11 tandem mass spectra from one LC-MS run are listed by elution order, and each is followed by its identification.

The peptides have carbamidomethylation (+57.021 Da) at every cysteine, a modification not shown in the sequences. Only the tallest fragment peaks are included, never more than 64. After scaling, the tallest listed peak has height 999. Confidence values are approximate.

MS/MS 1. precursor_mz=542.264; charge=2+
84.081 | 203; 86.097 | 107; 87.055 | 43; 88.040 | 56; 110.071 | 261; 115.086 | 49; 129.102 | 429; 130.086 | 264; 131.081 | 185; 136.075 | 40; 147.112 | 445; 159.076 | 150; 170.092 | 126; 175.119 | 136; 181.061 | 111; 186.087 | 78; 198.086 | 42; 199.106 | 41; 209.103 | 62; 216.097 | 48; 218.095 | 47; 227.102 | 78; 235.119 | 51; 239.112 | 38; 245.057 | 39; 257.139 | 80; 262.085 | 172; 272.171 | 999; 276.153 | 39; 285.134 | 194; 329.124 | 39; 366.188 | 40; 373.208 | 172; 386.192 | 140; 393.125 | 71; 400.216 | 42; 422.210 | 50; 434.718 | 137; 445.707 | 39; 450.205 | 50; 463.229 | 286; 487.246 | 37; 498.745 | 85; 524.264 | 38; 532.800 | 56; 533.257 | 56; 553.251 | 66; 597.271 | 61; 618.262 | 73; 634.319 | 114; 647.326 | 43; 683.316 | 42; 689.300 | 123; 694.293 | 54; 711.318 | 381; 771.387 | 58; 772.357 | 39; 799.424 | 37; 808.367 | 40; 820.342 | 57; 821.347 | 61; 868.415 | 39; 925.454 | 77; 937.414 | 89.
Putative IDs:
1) SAGPHFNPEK | very high
Formula: C48H70N14O15
Calculated mass: 1082.5145 Da
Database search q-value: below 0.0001
From protein: Superoxide dismutase [Cu-Zn] (100113681, A0A7M7IU96)
Interpreted peaks:
ion	m/z
imm. K-NH3	84.081
imm. N	87.055
imm. H	110.071
y(1)-H2O	129.102
y(1)-NH3	130.086
a(2)	131.081
y(1)	147.112
b(2)	159.076
b(3)-H2O	198.086
internal PE-CO	199.106
b(3)	216.097
internal PE	227.102
internal PH	235.119
internal HF-CO	257.139
y(2)	276.153
internal HF	285.134
y(3)	373.208
y(6)^2+	386.192
a(5)	422.210
y(7)^2+	434.718
b(5)	450.205
y(8)^2+	463.229
y(4)	487.246
y(9)^2+	498.745
precursor-H2O^2+	533.257
b(6)	597.271
y(5)	634.319
b(7)-NH3	694.293
b(7)	711.318
y(6)	771.387
b(8)	808.367
y(7)	868.415
y(8)	925.454
b(9)	937.414
Probably co-isolated: NM[+15.9949]MAACDPR, charge 2, m/z 541.21; its peaks: y(1) 175.119, b(2) 262.085, y(2) 272.171, b(3) 393.125, y(5) 618.262, y(6) 689.300, y(7) 820.342

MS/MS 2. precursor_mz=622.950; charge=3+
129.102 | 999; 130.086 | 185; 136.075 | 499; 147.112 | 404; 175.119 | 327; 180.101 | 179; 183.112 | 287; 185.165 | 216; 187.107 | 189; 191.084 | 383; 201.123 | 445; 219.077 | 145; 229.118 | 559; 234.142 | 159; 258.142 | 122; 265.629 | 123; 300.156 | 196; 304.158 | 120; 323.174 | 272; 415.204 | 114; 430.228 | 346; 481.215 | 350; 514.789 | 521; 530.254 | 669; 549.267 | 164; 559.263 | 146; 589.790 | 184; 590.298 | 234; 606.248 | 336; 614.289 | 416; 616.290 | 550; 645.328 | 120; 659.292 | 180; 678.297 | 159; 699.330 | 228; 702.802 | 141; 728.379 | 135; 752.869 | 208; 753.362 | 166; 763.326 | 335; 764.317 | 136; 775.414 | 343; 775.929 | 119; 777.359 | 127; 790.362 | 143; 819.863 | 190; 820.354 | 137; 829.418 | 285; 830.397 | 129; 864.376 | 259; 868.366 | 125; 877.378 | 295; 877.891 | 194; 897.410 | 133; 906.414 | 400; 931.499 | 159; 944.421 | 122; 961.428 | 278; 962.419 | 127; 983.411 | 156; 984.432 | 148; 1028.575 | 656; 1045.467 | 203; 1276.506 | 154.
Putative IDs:
1) LDAYKADEPTM[+15.9949]GEGPEK | very high
Formula: C79H123N19O31S
Calculated mass: 1865.8353 Da
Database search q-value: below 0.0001
From protein: Protein ROP (100119538, A0A7M7LJ98)
Interpreted peaks:
ion	m/z
y(1)-H2O	129.102
y(1)-NH3	130.086
imm. Y	136.075
y(1)	147.112
y(3)^2+	187.107
a(2)	201.123
b(2)	229.118
y(2)-H2O	258.142
b(3)	300.156
y(4)	430.228
y(9)^2+	481.215
y(5)	559.263
y(6)	616.290
b(6)-NH3	645.328
y(7)-CH4SO	699.330
y(7)	763.326
y(15)^2+	819.863
y(8)	864.376
y(16)-H2O^2+	868.366
y(16)^2+	877.378
b(8)	906.414
y(9)	961.428

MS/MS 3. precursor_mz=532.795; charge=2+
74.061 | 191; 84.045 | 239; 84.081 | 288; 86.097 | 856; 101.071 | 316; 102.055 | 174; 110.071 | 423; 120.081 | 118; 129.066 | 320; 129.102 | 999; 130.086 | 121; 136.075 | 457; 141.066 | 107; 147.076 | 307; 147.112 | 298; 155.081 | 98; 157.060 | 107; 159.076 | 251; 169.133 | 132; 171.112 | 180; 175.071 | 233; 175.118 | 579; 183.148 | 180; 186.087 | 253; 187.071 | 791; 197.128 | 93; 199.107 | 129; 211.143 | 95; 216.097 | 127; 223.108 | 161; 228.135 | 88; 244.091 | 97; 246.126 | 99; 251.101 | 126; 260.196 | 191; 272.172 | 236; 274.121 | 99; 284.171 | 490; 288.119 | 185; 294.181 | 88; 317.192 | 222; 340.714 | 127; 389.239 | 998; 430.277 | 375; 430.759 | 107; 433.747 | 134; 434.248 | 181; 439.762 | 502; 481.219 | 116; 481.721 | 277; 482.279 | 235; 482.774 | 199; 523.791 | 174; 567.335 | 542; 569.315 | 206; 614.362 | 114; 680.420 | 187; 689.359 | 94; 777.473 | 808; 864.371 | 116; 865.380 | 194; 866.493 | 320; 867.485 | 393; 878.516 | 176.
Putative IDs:
1) GETPLHLAAR | very high
Formula: C46H77N15O14
Calculated mass: 1063.5774 Da
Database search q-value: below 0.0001
Interpreted peaks:
ion	m/z
imm. T	74.061
imm. E-H2O	84.045
imm. L/I	86.097
imm. E	102.055
imm. H	110.071
a(2)	159.076
internal TP-CO	171.112
y(1)	175.118
internal PL-CO	183.148
b(2)	187.071
internal TP	199.107
internal PL	211.143
y(5)^2+	284.171
b(3)	288.119
y(3)	317.192
y(6)^2+	340.714
y(7)^2+	389.239
y(4)	430.277
y(8)-H2O^2+	430.759
y(8)^2+	439.762
precursor-H2O^2+	523.791
y(5)	567.335
y(6)	680.420
y(7)	777.473
y(8)	878.516

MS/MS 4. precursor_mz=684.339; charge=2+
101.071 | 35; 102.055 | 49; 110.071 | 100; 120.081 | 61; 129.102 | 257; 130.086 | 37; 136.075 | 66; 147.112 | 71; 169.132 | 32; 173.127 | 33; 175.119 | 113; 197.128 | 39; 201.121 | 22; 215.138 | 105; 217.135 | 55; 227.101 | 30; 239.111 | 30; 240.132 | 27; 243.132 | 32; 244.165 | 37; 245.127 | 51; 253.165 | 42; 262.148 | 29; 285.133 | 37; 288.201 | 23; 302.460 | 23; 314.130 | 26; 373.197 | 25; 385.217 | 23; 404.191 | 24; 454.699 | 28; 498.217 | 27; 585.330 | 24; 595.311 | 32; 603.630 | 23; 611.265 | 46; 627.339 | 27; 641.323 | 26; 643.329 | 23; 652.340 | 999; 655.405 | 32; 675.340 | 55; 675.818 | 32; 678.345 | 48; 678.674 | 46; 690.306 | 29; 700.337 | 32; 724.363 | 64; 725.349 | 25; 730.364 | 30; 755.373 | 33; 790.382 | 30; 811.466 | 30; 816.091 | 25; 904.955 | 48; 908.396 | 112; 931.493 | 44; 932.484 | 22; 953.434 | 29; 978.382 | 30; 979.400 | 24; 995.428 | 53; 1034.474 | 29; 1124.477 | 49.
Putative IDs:
1) LRDLEQGFM[+15.9949]SR | high
Formula: C57H94N18O19S
Calculated mass: 1366.6663 Da
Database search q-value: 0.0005
Interpreted peaks:
ion	m/z
imm. Q	101.071
imm. E	102.055
imm. F	120.081
y(1)	175.119
y(2)-NH3	245.127
b(2)-NH3	253.165
y(2)	262.148
b(3)	385.217
b(5)	627.339
precursor-CH4SO^2+	652.340
precursor-H2O^2+	675.340
precursor-NH3^2+	675.818

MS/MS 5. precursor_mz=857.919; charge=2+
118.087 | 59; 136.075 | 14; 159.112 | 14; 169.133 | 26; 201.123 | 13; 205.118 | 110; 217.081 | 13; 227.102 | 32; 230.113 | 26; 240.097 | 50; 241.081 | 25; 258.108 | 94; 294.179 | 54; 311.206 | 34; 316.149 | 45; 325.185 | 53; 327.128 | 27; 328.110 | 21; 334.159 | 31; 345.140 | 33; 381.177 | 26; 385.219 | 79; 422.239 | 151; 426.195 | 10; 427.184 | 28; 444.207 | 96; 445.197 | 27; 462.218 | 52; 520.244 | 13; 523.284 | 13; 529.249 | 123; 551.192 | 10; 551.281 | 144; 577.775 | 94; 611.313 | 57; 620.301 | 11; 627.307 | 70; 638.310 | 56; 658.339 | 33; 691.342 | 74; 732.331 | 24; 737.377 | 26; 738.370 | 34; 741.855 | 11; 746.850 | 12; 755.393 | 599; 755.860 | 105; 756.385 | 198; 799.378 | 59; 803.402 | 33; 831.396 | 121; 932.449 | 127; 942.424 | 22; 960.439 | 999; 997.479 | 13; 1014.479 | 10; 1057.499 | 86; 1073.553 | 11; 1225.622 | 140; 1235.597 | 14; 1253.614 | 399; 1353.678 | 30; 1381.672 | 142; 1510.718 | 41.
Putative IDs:
1) VERPEGYEPPVQESV | very high
Formula: C75H115N19O27
Calculated mass: 1713.8210 Da
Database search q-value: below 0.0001
From protein: Small ribosomal subunit protein eS1 (100115751, A0A7M7LJ09)
Interpreted peaks:
ion	m/z
y(1)	118.087
imm. Y	136.075
a(2)	201.123
y(2)	205.118
internal ES	217.081
internal PE	227.102
internal QE-CO	230.113
internal QE-H2O	240.097
internal QE	258.108
internal PPV	294.179
y(3)-H2O	316.149
internal PVQ	325.185
internal QES-H2O	327.128
y(3)	334.159
internal QES	345.140
b(3)	385.219
internal PPVQ	422.239
y(4)-H2O	444.207
y(4)-NH3	445.197
y(4)	462.218
b(9)-H2O^2+	520.244
b(9)^2+	529.249
internal PPVQE	551.281
b(10)^2+	577.775
b(5)	611.313
b(11)^2+	627.307
internal PPVQES	638.310
y(6)	658.339
b(12)^2+	691.342
y(7)-H2O	737.377
y(7)-NH3	738.370
b(13)-H2O^2+	746.850
y(7)	755.393
b(13)^2+	755.860
b(14)^2+	799.378
a(7)	803.402
b(7)	831.396
a(8)	932.449
b(8)-H2O	942.424
b(8)	960.439
b(9)	1057.499
a(11)	1225.622
b(11)-H2O	1235.597
b(11)	1253.614
a(12)	1353.678
b(12)	1381.672
b(13)	1510.718

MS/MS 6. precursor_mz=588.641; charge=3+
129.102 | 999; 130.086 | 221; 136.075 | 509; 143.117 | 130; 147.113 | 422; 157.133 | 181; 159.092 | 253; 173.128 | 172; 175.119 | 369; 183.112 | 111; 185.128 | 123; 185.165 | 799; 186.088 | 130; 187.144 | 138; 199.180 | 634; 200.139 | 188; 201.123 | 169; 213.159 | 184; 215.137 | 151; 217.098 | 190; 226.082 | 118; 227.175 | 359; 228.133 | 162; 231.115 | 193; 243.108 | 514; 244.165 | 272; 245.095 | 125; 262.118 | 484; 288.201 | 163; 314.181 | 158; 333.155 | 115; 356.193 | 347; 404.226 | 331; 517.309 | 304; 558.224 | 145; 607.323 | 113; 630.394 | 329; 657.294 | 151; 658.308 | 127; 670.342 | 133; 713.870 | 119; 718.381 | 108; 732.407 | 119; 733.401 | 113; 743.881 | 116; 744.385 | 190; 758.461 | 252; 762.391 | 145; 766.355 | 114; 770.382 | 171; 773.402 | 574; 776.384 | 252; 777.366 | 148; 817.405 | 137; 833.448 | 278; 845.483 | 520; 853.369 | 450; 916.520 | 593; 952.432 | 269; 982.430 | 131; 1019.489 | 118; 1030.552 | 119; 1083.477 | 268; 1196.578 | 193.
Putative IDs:
1) VINQILTEMDGM[+15.9949]GAKK | high
Formula: C74H130N20O25S2
Calculated mass: 1762.8957 Da
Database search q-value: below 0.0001
From protein: vesicle-fusing ATPase (A0A7M7G6V3)
Interpreted peaks:
ion	m/z
y(1)-H2O	129.102
y(1)-NH3	130.086
y(1)	147.113
a(2)	185.165
b(2)	213.159
y(6)	607.323
y(14)^2+	776.384
y(9)	982.430
y(10)	1083.477
y(11)	1196.578

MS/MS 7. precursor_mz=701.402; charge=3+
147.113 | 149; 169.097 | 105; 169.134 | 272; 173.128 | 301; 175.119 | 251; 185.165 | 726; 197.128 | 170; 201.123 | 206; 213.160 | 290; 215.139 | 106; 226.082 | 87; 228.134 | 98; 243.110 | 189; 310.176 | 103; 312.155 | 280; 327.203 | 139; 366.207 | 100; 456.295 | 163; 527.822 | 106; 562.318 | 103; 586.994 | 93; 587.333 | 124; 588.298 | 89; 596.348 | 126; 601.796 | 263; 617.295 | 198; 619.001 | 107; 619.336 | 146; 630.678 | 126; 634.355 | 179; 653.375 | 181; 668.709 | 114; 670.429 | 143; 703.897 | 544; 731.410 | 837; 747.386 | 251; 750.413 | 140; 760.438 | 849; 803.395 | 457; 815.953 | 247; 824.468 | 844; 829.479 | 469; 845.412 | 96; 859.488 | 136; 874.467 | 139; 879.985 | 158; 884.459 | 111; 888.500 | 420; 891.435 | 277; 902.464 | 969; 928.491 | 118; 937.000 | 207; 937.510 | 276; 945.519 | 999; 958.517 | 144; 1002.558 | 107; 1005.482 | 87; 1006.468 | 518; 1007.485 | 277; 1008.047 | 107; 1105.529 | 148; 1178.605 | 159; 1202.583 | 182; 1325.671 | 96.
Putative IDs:
1) VLNQQLTNHIRDTLPALR | very high
Formula: C91H156N30O27
Calculated mass: 2101.1756 Da
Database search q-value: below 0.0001
Interpreted peaks:
ion	m/z
internal PA	169.097
y(1)	175.119
a(2)	185.165
internal LT-H2O	197.128
b(2)	213.160
internal LT	215.139
internal LN	228.134
internal NQ	243.110
b(3)-NH3	310.176
b(3)	327.203
y(4)	456.295
y(9)^2+	527.822
y(10)^2+	596.348
y(16)^3+	630.678
y(11)^2+	653.375
y(6)	670.429
y(12)^2+	703.897
y(13)^2+	760.438
y(14)-NH3^2+	815.953
y(14)^2+	824.468
y(15)-NH3^2+	879.985
y(15)^2+	888.500
y(16)-NH3^2+	937.000
y(16)^2+	945.519
Probably co-isolated: KLLMSDDVPVDCPPQVYK, charge 3, m/z 702.02; its peaks: y(1) 147.113, y(5) 634.355, y(6) 731.410, b(7) 803.395, y(7) 891.435, b(8) 902.464, y(8) 1006.468, y(9) 1105.529, y(10) 1202.583

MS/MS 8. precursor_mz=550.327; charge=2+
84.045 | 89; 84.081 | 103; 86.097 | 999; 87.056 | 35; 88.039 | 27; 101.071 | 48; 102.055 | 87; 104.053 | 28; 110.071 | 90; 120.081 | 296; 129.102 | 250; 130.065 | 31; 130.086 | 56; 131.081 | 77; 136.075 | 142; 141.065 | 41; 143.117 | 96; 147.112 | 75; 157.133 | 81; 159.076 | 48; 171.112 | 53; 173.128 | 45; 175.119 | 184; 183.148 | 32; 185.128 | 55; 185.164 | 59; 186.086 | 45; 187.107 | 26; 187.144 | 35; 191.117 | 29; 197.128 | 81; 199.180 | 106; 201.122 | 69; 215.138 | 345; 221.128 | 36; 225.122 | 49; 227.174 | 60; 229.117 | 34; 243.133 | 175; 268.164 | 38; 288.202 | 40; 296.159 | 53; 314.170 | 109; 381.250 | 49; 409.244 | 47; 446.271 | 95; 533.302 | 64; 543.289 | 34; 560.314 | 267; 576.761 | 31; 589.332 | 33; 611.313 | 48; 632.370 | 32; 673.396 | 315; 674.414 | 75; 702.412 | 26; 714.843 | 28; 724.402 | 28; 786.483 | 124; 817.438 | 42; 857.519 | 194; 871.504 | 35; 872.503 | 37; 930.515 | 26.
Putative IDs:
1) ELALLNGTLR | very high
Formula: C48H86N14O15
Calculated mass: 1098.6397 Da
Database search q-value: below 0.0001
From protein: Branchpoint-bridging protein (A0A7M7QAY1)
Interpreted peaks:
ion	m/z
imm. E-H2O	84.045
imm. L/I	86.097
imm. N	87.056
a(1)	102.055
internal GT-CO	131.081
internal GT-H2O	141.065
internal LA-CO	157.133
internal GT	159.076
y(1)	175.119
internal LA	185.128
internal LL-CO	199.180
a(2)	215.138
b(2)-H2O	225.122
internal LL	227.174
b(2)	243.133
y(2)	288.202
b(3)-H2O	296.159
b(3)	314.170
b(4)-H2O	409.244
y(4)	446.271
y(5)-NH3	543.289
y(5)	560.314
y(6)	673.396
y(7)	786.483
y(8)	857.519

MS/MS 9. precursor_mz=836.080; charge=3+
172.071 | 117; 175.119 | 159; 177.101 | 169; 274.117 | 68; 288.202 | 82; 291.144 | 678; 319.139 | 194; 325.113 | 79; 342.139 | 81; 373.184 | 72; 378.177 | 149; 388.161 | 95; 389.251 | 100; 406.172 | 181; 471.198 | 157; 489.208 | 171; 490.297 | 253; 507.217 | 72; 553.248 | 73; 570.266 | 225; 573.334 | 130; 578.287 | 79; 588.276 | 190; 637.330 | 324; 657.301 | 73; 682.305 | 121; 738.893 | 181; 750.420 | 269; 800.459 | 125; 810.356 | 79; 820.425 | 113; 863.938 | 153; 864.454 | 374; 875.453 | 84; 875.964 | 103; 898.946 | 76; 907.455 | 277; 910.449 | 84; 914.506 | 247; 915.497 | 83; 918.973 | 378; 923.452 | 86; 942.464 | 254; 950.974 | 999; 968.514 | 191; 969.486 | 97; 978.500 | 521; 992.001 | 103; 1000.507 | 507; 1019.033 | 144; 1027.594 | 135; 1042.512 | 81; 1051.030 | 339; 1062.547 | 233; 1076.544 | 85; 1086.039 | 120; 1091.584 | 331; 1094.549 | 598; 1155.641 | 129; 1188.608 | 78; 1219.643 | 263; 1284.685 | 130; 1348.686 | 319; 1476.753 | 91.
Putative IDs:
1) GGGFSTVSSSYKEQLNNLM[+15.9949]TTLR | very high
Formula: C106H172N30O38S
Calculated mass: 2505.2170 Da
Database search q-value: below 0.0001
Interpreted peaks:
ion	m/z
b(3)	172.071
y(1)	175.119
y(2)	288.202
a(4)	291.144
b(4)	319.139
a(5)	378.177
b(5)-H2O	388.161
y(3)	389.251
b(5)	406.172
b(6)-H2O	489.208
y(4)	490.297
b(6)	507.217
y(5)-CH4SO	573.334
b(7)-H2O	588.276
y(5)	637.330
y(12)^2+	738.893
y(6)	750.420
y(7)-CH4SO	800.459
y(13)^2+	820.425
y(14)^2+	863.938
y(7)	864.454
y(15)-CH4SO^2+	875.453
y(15)-NH3^2+	898.946
y(15)^2+	907.455
y(8)-CH4SO	914.506
y(16)-CH4SO^2+	918.973
y(16)-NH3^2+	942.464
y(16)^2+	950.974
y(8)	978.500
y(17)-NH3^2+	992.001
y(17)^2+	1000.507
y(18)-CH4SO^2+	1019.033
y(18)-NH3^2+	1042.512
y(18)^2+	1051.030
y(19)-CH4SO^2+	1062.547
y(19)-NH3^2+	1086.039
y(9)	1091.584
y(19)^2+	1094.549
y(10)-CH4SO	1155.641
y(10)	1219.643
y(11)-CH4SO	1284.685
y(11)	1348.686

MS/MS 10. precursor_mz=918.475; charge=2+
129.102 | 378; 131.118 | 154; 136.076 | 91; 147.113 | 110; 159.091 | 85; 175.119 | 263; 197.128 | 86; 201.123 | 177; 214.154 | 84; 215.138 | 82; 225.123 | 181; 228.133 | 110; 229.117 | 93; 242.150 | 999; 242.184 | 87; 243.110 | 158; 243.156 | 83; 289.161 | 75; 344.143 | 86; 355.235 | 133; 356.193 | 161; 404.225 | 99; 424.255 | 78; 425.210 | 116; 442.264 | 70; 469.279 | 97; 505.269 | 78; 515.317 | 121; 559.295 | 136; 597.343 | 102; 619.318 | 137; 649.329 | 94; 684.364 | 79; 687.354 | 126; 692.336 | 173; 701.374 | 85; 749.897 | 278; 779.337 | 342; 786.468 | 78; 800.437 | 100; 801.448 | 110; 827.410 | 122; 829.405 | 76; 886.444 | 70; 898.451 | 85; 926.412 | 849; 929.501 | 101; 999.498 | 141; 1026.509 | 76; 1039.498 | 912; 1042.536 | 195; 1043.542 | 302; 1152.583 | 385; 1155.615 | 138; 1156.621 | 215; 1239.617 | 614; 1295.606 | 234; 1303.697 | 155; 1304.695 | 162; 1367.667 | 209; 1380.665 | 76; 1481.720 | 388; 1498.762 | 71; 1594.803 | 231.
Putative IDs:
1) LQINQSIIFCNTTQR | very high
Formula: C78H130N24O25S
Calculated mass: 1834.9360 Da
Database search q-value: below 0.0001
From protein: RNA helicase (100119050, A0A7M7TBZ7)
Interpreted peaks:
ion	m/z
y(1)	175.119
internal SI	201.123
a(2)	214.154
b(2)-NH3	225.123
internal IN	228.133
b(2)	242.150
internal NQ	243.110
b(3)	355.235
internal QIN	356.193
y(3)	404.225
internal QSII	442.264
b(4)	469.279
y(4)	505.269
b(5)	597.343
y(5)	619.318
b(6)	684.364
y(6)	779.337
y(7)	926.412
y(8)	1039.498
y(9)	1152.583
y(10)	1239.617
y(11)	1367.667
y(12)	1481.720
y(13)	1594.803
Probably co-isolated: VEDSTFLNQLQNGVNR, charge 2, m/z 917.46; its peaks: b(2) 229.117, y(2) 289.161, b(3) 344.143, y(5) 559.295, y(6) 687.354, y(7) 800.437, y(9) 1042.536

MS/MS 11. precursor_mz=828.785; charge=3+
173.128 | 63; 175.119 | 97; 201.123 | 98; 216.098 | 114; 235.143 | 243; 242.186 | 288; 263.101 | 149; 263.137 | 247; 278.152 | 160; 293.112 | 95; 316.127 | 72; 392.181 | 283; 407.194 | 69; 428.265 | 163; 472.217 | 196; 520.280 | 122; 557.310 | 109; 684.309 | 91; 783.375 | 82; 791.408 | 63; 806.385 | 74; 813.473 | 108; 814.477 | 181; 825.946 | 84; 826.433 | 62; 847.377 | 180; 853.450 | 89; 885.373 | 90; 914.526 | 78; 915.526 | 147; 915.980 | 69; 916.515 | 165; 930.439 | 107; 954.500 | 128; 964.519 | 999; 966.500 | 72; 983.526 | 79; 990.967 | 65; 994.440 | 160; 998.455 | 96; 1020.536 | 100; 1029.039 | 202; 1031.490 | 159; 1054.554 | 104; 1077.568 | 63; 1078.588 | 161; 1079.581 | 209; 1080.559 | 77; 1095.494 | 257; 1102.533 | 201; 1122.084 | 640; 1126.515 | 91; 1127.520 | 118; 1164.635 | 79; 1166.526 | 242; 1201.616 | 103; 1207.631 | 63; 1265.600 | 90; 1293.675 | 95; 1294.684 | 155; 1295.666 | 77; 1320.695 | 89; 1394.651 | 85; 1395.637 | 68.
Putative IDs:
1) LKWEPPIRDGGAPITGYIIEMK | high
Formula: C115H182N28O31S
Calculated mass: 2483.3247 Da
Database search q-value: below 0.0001
Interpreted peaks:
ion	m/z
b(2)	242.186
y(2)	278.152
y(3)	407.194
b(3)	428.265
y(4)	520.280
b(4)	557.310
y(7)	853.450
y(17)^2+	915.980
y(8)	954.500
y(18)^2+	964.519
y(19)-NH3^2+	1020.536
y(19)^2+	1029.039
y(20)^2+	1122.084
y(10)	1164.635
b(12)	1320.695

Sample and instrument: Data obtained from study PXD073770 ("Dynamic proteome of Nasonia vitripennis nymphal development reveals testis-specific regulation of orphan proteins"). The sample under study is from Nasonia vitripennis. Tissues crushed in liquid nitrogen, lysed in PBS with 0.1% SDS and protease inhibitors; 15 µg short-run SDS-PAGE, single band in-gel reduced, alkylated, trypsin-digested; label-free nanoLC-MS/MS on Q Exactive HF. Peptides were produced with trypsin as the protease. Instrument | Q Exactive HF.